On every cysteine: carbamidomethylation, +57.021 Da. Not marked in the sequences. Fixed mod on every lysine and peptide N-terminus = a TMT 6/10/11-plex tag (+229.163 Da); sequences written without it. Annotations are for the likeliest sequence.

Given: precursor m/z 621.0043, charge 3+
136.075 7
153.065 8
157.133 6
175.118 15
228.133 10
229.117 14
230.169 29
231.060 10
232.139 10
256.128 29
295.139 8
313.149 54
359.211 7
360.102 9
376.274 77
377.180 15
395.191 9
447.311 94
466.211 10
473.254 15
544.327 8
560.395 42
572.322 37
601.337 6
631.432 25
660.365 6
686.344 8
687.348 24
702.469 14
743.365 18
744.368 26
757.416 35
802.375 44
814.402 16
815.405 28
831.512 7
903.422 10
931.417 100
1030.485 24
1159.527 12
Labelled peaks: 376.27 y1 | 447.31 y2 | 560.40 y3 | 631.43 y4 | 702.47 y5 | 831.51 y6 | 359.21 b1 | 473.25 b2 | 572.32 b3 | 687.35 b4 | 802.38 b5 | 931.42 b6 | 1030.49 b7 | 1159.53 b8 | 544.33 a3 | 903.42 a6 | 229.12 internal EV | 231.06 internal N[+0.9840]D | 360.10 internal N[+0.9840]DE | 230.17 cleaved tag
Best match: ENVN[+0.9840]DEVEAALAK
Chance of being right: 99%
Runners-up: none in contention
Share of listed intensity explained: 65%
Bond coverage: 12 of 12
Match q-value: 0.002
Protein: Tektin (CHLREDRAFT_24358, A8J8F6)
Protein positions: 350-362
Measured neutral mass: 1859.991 Da

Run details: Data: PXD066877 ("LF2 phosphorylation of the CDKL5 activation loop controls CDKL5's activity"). In terms of species, the sample is from Chlamydomonas reinhardtii. Flagella proteins separated by SDS-PAGE, in-gel trypsin digestion, TMT 6-plex labelling, high-pH reversed-phase fractionation (8 fractions) or Fe-NTA phosphopeptide enrichment; nanoLC C18 on Q Exactive Plus or Orbitrap Fusion. Protein digestion was performed with trypsin. Fragmented using HCD.